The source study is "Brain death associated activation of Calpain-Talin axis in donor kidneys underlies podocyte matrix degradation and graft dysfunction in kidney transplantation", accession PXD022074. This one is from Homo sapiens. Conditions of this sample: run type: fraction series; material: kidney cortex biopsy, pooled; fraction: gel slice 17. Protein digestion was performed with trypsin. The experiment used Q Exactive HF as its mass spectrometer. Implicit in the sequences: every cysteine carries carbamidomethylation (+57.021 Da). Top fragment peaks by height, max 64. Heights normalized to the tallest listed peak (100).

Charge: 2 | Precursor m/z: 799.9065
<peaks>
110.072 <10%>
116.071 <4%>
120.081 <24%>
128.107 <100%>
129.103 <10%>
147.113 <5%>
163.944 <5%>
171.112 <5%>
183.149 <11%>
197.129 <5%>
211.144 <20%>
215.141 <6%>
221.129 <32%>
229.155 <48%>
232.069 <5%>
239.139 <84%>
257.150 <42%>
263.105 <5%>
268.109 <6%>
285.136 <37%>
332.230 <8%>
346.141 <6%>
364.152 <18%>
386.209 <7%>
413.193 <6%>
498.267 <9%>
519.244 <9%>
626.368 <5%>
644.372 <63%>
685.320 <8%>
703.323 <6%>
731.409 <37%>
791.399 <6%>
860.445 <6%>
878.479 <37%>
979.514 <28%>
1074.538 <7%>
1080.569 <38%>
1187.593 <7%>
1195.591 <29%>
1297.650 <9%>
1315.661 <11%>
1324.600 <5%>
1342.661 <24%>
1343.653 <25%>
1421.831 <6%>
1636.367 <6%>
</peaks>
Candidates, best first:
* [Acetyl]-LTFDTTFSPNTGKK: 85%
Modified residues: acetylation on the N-terminus; Molecular formula: C72H111N17O24; Theoretical neutral mass: 1597.7988 Da; Matched intensity: 76%; Bonds covered: 10 of 13; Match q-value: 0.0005; Species: Homo sapiens; Neutral mass: 1597.798 Da; Order not fixed by the main ion series: L1-T2, P9-T11
Peak annotations: 120.081 imm(F), 128.107 a1, 129.103 y1-H2O, 147.113 y1, 229.155 a2, 239.139 b2-H2O, 257.150 b2, 263.105 int. FD, 332.230 y3, 346.141 int. TFD-H2O, 364.152 int. TFD, 386.209 b3-H2O, 498.267 int. PNTGK, 519.244 b4, 626.368 y6-H2O, 644.372 y6, 703.323 b6-H2O, 731.409 y7, 791.399 prec-NH3++, 878.479 y8, 979.514 y9, 1080.569 y10, 1195.591 y11, 1324.600 b12, 1342.661 y12, 1343.653 y12 M+1